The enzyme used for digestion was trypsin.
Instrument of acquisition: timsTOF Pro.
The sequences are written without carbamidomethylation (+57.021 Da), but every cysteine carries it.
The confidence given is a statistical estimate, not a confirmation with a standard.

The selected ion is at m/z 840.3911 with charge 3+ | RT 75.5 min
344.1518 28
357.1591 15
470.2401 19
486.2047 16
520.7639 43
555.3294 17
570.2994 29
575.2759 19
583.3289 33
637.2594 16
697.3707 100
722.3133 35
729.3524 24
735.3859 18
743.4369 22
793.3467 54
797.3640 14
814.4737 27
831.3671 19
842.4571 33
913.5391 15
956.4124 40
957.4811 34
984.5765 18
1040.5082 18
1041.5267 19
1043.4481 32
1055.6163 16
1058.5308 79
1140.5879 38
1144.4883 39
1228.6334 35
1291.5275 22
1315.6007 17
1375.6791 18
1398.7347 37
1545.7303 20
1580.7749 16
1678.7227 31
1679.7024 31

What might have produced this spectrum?
LPQMINPYTVAM[Oxidation]TSYAM[Oxidation]ANENK
Chance of being right: 99%
Could also be: none

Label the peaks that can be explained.
575.2759,y5
722.3133,y6
793.3467,y7
956.4124,y8
1043.4481,y9
1144.4883,y10
1291.5275,y11
470.2401,b4
583.3289,b5
697.3707,b6
957.4811,b8
1058.5308,b9
1228.6334,b11
1375.6791,b12
729.3524,y7-CH4SO
637.2594,y11-H2O++
1040.5082,b9-H2O
1140.5879,b10-NH3
1545.7303,b14-H2O
555.3294,a5
357.1591,int(PQM)

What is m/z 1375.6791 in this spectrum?
It is b12 at m/z 1375.6791: the first 12 residues (LPQMINPYTVAM), charge 1+.